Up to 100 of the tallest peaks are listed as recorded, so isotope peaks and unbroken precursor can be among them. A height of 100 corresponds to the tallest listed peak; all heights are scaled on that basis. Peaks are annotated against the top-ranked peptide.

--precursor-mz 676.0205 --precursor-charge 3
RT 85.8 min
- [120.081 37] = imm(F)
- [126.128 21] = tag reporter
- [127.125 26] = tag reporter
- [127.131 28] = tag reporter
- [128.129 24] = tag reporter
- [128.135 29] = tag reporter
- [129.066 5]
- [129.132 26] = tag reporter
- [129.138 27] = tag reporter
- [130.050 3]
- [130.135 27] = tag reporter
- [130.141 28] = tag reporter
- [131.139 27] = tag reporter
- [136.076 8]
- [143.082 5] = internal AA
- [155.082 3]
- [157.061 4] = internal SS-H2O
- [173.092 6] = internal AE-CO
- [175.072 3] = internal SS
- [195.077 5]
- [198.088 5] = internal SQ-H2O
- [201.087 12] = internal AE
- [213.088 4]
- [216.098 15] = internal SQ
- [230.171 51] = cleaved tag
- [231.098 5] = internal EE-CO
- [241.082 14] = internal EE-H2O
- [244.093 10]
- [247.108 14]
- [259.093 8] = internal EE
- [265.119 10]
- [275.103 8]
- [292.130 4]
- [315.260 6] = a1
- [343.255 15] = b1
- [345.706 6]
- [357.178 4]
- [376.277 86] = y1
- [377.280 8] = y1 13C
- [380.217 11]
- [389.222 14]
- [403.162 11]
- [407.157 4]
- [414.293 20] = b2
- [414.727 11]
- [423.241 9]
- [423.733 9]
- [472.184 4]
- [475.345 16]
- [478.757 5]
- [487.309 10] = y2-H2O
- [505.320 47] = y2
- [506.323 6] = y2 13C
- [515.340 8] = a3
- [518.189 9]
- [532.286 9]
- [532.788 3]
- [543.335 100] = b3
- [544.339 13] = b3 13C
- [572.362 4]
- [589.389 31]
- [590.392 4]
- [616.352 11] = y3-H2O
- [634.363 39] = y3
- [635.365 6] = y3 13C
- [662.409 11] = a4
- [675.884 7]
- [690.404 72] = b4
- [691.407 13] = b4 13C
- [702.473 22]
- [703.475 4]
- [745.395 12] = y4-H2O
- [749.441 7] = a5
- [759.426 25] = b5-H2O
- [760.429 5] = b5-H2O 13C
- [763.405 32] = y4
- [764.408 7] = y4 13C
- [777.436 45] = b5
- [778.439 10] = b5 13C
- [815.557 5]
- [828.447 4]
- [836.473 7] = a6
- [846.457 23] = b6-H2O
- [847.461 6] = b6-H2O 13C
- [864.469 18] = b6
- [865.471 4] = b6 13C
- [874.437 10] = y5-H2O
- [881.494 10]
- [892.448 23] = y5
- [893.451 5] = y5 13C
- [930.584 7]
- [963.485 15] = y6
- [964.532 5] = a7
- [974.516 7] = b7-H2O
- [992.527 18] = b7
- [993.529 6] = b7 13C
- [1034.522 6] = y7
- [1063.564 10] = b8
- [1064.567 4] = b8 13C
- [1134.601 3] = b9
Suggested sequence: [TMT6plex]-LAEFSSQAAEEEEK[TMT6plex]
Confidence: 99%
Molecular formula: C82[13C]8H142N18[15N]2O32; Monoisotopic mass: 2025.0308 Da; Intensity explained: 80%; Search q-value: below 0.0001; Protein match: Myosin-14 (Myh14, Q6URW6); Species: Mus musculus; Observed mass: 2025.040 Da

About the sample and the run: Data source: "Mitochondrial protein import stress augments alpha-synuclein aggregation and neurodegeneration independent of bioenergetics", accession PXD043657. The origin of the sample is Mus musculus. Experimental condition: material: spinal cord, Triton X-100 insoluble fraction; extract: 0.5% Triton X-100 insoluble fraction. Proteins were subjected to digestion with trypsin. Mass spectrometer: Orbitrap Fusion Lumos.